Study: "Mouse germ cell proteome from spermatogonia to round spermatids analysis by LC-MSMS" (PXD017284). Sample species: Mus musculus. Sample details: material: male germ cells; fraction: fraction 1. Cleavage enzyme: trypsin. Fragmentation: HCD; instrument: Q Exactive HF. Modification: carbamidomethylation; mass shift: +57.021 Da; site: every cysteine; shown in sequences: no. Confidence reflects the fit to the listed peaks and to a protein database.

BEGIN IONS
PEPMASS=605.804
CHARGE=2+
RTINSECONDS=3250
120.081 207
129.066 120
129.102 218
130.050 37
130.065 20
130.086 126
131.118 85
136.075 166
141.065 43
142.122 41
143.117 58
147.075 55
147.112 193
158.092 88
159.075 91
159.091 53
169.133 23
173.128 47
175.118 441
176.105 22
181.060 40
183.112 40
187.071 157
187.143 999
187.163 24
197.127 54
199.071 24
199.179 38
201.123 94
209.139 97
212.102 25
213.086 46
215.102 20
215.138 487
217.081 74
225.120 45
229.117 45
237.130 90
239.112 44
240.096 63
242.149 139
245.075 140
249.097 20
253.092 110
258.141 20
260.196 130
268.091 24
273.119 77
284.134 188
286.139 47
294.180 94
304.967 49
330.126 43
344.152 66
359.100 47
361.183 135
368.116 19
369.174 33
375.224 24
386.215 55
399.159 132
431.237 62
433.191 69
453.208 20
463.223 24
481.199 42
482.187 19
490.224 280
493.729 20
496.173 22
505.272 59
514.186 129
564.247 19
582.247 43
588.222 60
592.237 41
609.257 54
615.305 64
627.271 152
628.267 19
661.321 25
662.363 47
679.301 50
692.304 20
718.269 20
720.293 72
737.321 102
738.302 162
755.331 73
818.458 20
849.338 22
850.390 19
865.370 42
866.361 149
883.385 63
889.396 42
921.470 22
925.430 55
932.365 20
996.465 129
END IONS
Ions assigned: 129.07 y1-H2O; 130.05 y1-NH3; 147.08 y1; 187.14 a2; 197.13 b2-H2O; 215.14 b2; 284.13 y2; 368.12 int DDH; 399.16 y3; 433.19 y7-H2O(2+); 481.20 int LDDH; 490.22 y8-NH3(2+); 496.17 y4-H2O; 514.19 y4; 609.26 y5-H2O; 627.27 y5; 737.32 y6-H2O; 738.30 y6-NH3; 755.33 y6; 865.37 y7-H2O; 866.36 y7-NH3; 883.39 y7; 996.47 y8
Rank 1: TLLQQLDDHQ
Assignment confidence: almost certain, 99%
Modifications: none; Formula: C51H83N15O19; Theoretical neutral mass: 1209.5990 Da; Intensity explained: 41%; Backbone bonds with an ion: 8 of 9; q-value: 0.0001; Protein: Pre-mRNA-processing factor 40 homolog B (Prpf40b, Q80W14); Residues: 861-870; Precursor neutral mass: 1209.593 Da